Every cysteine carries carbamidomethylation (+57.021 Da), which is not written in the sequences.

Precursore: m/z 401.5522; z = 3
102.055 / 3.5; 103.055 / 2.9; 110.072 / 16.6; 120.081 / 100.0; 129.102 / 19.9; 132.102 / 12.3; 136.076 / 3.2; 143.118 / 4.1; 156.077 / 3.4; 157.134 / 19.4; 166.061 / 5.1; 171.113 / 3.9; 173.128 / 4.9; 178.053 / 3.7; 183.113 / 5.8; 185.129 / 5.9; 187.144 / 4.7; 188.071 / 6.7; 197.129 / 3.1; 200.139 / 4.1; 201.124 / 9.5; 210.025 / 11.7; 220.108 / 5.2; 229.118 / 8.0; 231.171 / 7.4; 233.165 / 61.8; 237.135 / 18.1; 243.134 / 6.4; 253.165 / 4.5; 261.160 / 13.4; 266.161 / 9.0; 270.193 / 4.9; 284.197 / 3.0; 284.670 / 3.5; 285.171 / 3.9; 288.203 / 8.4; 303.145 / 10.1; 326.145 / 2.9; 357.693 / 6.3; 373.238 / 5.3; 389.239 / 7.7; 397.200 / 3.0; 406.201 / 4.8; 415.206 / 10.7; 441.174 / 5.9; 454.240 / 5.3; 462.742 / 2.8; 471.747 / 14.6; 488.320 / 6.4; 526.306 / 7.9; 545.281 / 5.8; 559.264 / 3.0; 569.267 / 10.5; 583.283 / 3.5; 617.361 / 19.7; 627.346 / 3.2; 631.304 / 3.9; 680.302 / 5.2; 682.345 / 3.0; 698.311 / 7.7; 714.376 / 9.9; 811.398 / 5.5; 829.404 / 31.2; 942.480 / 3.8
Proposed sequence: LFLDSTHKEL, probability 99%
PTMs: none
Formula: C55H87N13O17
Intensity explained: 55%
Cleavages seen: 7 of 9
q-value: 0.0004
Precursor neutral mass: 1201.635 Da
Residues whose order the peaks leave open: T6-H7, K8-E9
Labelled peaks: 102.055 (immonium E), 110.072 (immonium H), 120.081 (immonium F), 132.102 (y1), 201.124 (int. LD-CO), 229.118 (int. LD), 233.165 (a2), 243.134 (y2-H2O), 261.160 (b2), 266.161 (int. HK), 326.145 (int. STH), 357.693 (y6++), 389.239 (y3), 406.201 (y7-H2O++), 415.206 (y7++), 441.174 (int. DSTH), 454.240 (int. STHK), 545.281 (y9++), 627.346 (y5), 714.376 (y6), 811.398 (y7-H2O), 829.404 (y7), 942.480 (y8)

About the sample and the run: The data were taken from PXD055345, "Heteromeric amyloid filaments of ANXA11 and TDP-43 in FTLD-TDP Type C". Origin (species): Homo sapiens. Experimental condition: material: prefrontal cortex, sarkosyl-insoluble filament extract; clinical group: FTLD-TDP type C; extract: sarkosyl-insoluble, chymotrypsin digest; fraction: 3. Proteolysis: chymotrypsin. Recorded with HCD fragmentation (instrument: Q Exactive Plus).